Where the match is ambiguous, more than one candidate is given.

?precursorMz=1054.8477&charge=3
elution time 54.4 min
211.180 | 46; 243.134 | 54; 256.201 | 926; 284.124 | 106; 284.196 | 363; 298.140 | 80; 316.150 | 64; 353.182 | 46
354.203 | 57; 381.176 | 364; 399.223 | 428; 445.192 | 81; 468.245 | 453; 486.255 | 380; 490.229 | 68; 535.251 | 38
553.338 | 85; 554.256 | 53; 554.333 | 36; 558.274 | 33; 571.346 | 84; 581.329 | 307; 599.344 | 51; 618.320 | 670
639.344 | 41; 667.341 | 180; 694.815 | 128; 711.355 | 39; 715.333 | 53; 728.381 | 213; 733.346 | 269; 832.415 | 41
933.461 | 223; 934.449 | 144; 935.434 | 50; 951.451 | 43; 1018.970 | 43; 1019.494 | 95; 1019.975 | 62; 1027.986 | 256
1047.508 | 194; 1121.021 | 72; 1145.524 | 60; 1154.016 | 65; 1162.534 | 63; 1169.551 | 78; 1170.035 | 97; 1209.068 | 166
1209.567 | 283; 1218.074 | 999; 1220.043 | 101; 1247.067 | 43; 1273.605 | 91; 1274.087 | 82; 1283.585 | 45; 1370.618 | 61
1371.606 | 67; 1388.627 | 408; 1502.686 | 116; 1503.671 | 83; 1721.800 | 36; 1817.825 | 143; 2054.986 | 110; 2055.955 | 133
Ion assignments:
mz,ion
243.134,internal LE
256.201,a(2)
284.124,internal PGE
284.196,b(2)
298.140,internal LDS-H2O
316.150,internal LDS
381.176,internal EPPG
399.223,b(3)
445.192,internal DSLE
468.245,b(4)-H2O
486.255,b(4)
535.251,internal PPGEPG
554.256,internal PGPSTN
571.346,a(5)
581.329,b(5)-H2O
599.344,b(5)
618.320,y(5)
694.815,y(12) 2+
715.333,y(6)-H2O
728.381,b(6)
733.346,y(6)
832.415,y(7)
933.461,y(8)
1018.970,y(19)-H2O 2+
1027.986,y(19) 2+
1121.021,y(21) 2+
1162.534,y(10)
1169.551,y(22) 2+
1209.068,y(23)-H2O 2+
1209.567,y(23)-NH3 2+
1218.074,y(23) 2+
1274.087,y(24)-NH3 2+
1370.618,y(12)-H2O
1371.606,y(12)-NH3
1388.627,y(12)
Suggested sequence: [Carbamidomethyl]-LLDSLEPPGEPGPSTNIPENDTVDGREEK (confidence 0.75) / another sequence or form (confidence 0.25)
Measured neutral mass: 3161.521 Da

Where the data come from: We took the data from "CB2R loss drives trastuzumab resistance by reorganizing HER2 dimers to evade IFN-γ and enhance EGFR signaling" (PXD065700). Taxon: Homo sapiens. Protein cleavage by trypsin. How were the spectra acquired? On Q Exactive, using HCD.